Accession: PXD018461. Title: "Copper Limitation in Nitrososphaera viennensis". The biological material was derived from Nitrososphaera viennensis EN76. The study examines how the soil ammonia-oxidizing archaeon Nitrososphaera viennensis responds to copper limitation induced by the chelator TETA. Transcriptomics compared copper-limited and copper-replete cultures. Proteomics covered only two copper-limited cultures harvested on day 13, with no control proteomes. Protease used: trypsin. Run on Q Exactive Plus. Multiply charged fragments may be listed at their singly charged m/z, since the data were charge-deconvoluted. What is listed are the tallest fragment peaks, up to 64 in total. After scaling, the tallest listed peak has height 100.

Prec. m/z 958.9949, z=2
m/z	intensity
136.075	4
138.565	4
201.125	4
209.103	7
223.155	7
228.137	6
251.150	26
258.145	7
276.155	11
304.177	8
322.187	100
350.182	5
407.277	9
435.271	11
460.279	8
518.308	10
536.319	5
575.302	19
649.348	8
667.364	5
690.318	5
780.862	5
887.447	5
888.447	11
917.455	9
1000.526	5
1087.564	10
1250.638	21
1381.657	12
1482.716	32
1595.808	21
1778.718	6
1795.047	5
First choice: IAHLTMYGINIDDAIEK
Confidence in the match: 99%
PTMs: none
Chemical formula: C85H137N21O27S
Monoisotopic mass: 1915.9713 Da
Mass error: +2.0 ppm
Backbone bonds with an ion: 10 of 16
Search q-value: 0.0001
Organism: Nitrososphaera viennensis
Neutral mass: 1915.975 Da
Assignments: 136.075 imm(Y), 209.103 AH internal, 223.155 HL-CO internal, 228.137 IN internal, 251.150 HL internal, 258.145 y2-H2O, 276.155 y2, 304.177 b3-H2O, 322.187 b3, 407.277 a4, 435.271 b4, 460.279 y4, 518.308 b5-H2O, 536.319 b5, 575.302 y5, 649.348 b6-H2O, 667.364 b6, 887.447 b8, 917.455 y8, 1000.526 b9, 1087.564 y10, 1250.638 y11, 1381.657 y12, 1482.716 y13, 1595.808 y14